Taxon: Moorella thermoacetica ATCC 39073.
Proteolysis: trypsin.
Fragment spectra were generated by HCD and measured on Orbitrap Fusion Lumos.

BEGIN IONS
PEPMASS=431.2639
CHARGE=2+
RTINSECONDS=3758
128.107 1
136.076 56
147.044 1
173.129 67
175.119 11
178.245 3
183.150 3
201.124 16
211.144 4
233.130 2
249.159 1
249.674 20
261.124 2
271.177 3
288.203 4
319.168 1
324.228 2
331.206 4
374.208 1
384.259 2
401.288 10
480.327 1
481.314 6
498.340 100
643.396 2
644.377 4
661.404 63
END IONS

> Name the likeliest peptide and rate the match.
SLYPLLR
Estimated confidence: almost certain

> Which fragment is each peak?
imm(Y) at 136.076, a2 at 173.129, y1 at 175.119, internal-PL-28 at 183.150, b2 at 201.124, internal-PL at 211.144, internal-YP-28 at 233.130, y4^2 at 249.674, internal-YP at 261.124, y2-17 at 271.177, y2 at 288.203, internal-PLL at 324.228, y5^2 at 331.206, internal-LYP at 374.208, y3-17 at 384.259, y3 at 401.288, y4-18 at 480.327, y4-17 at 481.314, y4 at 498.340, y5-17 at 644.377, y5 at 661.404

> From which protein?
Xylulose kinase (xylB, Q2RGW8), residues 492 to 498.

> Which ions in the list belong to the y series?
y1, y2, y3, y4 and y5.